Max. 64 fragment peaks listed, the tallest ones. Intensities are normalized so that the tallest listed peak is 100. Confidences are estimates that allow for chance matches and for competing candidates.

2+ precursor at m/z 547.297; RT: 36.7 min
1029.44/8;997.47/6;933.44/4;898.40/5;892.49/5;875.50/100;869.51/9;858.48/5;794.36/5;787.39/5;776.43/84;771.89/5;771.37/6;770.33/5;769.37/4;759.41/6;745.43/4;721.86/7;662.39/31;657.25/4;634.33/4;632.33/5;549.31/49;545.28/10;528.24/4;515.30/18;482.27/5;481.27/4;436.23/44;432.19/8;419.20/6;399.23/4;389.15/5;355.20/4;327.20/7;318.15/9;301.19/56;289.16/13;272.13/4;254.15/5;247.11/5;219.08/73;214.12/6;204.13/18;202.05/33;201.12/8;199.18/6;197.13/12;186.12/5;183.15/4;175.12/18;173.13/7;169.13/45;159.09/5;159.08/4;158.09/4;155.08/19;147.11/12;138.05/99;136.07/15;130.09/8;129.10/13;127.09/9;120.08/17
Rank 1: AM[Oxidation]VNLIFGGR (99%)
Modified residues: oxidation on M2; Cleavages seen: 7 of 9; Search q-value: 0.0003; Order taken from the database: A1-M2
Peak identities:
1029.44/8 ?;997.47/6 ?;933.44/4 ?;898.40/5 ?;892.49/5 ?;875.50/100 y8;869.51/9 ?;858.48/5 y8-NH3;794.36/5 ?;787.39/5 ?;776.43/84 y7;771.89/5 ?;771.37/6 ?;770.33/5 ?;769.37/4 ?;759.41/6 y7-NH3;745.43/4 ?;721.86/7 ?;662.39/31 y6;657.25/4 ?;634.33/4 ?;632.33/5 ?;549.31/49 y5;545.28/10 b5;528.24/4 b5-NH3;515.30/18 ?;482.27/5 ?;481.27/4 b5-CH4SO;436.23/44 y4;432.19/8 b4;419.20/6 y4-NH3;399.23/4 ?;389.15/5 ?;355.20/4 ?;327.20/7 internal-VNL;318.15/9 b3;301.19/56 ?;289.16/13 y3;272.13/4 y3-NH3;254.15/5 b3-CH4SO;247.11/5 internal-M[Oxidation]V;219.08/73 b2;214.12/6 internal-VN;204.13/18 ?;202.05/33 ?;201.12/8 ?;199.18/6 ?;197.13/12 ?;186.12/5 internal-VN-CO;183.15/4 ?;175.12/18 y1;173.13/7 ?;169.13/45 ?;159.09/5 ?;159.08/4 ?;158.09/4 y1-NH3;155.08/19 b2-CH4SO;147.11/12 ?;138.05/99 ?;136.07/15 ?;130.09/8 ?;129.10/13 ?;127.09/9 ?;120.08/17 Imm-F

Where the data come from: The proteins were cleaved with trypsin. Instrument used: Orbitrap Exploris 480. Fragmentation used: HCD.